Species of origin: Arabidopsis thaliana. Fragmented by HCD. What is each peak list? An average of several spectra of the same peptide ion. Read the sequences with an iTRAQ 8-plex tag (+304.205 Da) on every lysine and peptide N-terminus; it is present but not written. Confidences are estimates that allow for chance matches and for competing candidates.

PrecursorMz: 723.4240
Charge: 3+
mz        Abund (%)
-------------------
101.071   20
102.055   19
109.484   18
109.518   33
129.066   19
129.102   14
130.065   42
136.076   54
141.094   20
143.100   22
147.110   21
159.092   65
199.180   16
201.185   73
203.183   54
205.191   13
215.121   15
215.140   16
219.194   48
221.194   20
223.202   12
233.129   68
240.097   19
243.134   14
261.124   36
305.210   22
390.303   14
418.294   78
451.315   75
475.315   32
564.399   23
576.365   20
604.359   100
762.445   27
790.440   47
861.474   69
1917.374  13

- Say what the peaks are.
  y_1 at 451.315, y_2 at 564.399, b_1 at 418.294, b_2 at 475.315, b_3 at 604.359, b_4 at 790.440, b_5 at 861.474, a_1 at 390.303, a_3 at 576.365, a_4 at 762.445, internal LE-CO at 215.140, internal PY-CO at 233.129, internal LE at 243.134, internal PY at 261.124, imm Q at 101.071, imm E at 102.055, imm Y at 136.076, imm W at 159.092, intact tag at 305.210

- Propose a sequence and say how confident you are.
  LGEWALLEQPYIK
ID confidence: 0.99

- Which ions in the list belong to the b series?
  b1, b2, b3, b4 and b5.

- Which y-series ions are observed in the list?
  y1 and y2.

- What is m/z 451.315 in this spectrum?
  The peak at m/z 451.315 belongs to y_1, i.e. the last residue (K), charge 1+.